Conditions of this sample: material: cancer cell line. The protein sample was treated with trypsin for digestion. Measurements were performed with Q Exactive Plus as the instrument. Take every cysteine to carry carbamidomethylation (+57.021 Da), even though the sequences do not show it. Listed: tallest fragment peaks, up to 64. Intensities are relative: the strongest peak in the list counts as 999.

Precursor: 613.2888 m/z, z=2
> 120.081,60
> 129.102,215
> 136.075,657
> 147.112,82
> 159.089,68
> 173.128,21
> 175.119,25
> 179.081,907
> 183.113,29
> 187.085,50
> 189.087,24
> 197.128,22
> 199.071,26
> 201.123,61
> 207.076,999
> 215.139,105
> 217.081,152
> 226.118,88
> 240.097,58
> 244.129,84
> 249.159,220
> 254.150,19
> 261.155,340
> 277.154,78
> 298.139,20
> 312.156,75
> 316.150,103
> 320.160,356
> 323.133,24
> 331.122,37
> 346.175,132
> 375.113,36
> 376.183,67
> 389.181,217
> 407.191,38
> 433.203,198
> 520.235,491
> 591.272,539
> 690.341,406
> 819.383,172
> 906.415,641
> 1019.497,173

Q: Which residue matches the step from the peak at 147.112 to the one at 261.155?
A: Measured gap 114.043 versus residue mass 114.043: a match to asparagine (N).

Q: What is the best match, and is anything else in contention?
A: [Carbamyl]-YLSEVASGDNK, 85%

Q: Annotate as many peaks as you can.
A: 129.102 = y1-18; 136.075 = imm Y; 147.112 = y1; 173.128 = int(LS-28); 179.081 = a1; 183.113 = int(LS-18); 189.087 = int(SE-28); 199.071 = int(SE-18); 201.123 = int(LS); 207.076 = b1; 217.081 = int(SE); 244.129 = y2-17; 261.155 = y2; 298.139 = int(SEV-18); 316.150 = int(SEV); 320.160 = b2; 331.122 = int(ASGD); 376.183 = y3; 389.181 = b3-18; 407.191 = b3; 433.203 = y4; 520.235 = y5; 591.272 = y6; 690.341 = y7; 819.383 = y8; 906.415 = y9; 1019.497 = y10

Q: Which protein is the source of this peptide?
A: 14-3-3 protein beta/alpha (YWHAB, P31946), residues 130 to 140.

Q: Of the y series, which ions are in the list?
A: y1, y2, y3, y4, y5, y6, y7, y8, y9 and y10.

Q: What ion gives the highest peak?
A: m/z: 207.076 | Ion: b1 | Description: the first residue (Y), charge 1+

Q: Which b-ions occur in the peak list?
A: b1, b2 and b3.